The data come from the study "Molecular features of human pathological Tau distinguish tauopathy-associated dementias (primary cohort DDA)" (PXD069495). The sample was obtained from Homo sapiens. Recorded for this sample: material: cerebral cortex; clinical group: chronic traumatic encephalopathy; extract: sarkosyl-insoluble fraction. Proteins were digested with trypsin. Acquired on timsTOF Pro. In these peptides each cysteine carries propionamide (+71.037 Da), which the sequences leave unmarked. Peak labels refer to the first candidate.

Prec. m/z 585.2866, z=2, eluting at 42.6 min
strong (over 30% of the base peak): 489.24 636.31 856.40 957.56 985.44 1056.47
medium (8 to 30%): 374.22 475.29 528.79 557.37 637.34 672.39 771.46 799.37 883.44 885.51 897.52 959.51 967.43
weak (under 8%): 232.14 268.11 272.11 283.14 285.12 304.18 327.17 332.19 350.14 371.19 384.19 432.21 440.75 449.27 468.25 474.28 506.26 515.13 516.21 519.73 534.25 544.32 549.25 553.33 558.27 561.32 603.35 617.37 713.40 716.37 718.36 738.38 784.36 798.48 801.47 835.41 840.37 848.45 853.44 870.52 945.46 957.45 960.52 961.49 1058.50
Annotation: 232.14 [y2], 350.14 [int(EGY)], 371.19 [b4], 374.22 [y4], 489.24 [y5], 519.73 [y10-H2O++], 636.31 [y6], 799.37 [y7], 856.40 [y8], 967.43 [y9-H2O], 985.44 [y9], 1056.47 [y10]
ID: LAEGYFDAAGR
Estimated probability: 99%
Lower-ranked matches: none found
PTMs: none
Calculated mass: 1168.5513 Da
Bonds covered: 8 of 10
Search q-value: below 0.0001